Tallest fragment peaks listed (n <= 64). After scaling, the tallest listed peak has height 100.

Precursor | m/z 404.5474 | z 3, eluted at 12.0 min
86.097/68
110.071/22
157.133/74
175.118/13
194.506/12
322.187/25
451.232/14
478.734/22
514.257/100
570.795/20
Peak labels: 175.118 y1+ +R | 322.187 y2+ +F | 451.232 y3+ +E | 478.734 y7++ | 514.257 y8++ +A | 570.795 y9++ +L | 157.133 a2+ | 86.097 L/I immonium | 110.071 H immonium
Proposed sequence: ALAHRPDEFR
Confidence: 0.99
Mods: none; Formula: C53H82N18O15; Cleavages seen: 6 of 9; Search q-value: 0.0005; Protein match: Carboxymuconolactone decarboxylase-like domain-containing protein (XB22169562.L, A0A974I3V2); Species: Xenopus laevis; Residues the ladder does not order: H4-D7

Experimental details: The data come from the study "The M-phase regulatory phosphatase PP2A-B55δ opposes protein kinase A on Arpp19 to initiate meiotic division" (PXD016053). Organism(s): Xenopus laevis. Proteins trypsin-digested overnight, desalted on ZipTip C18; nanoLC (50 cm PepMap C18, 98 min gradient) on Q Exactive Plus, full scan 70,000 resolution, HCD Top20 data-dependent MS/MS. Proteins were proteolysed with trypsin. Acquisition was done on Q Exactive Plus.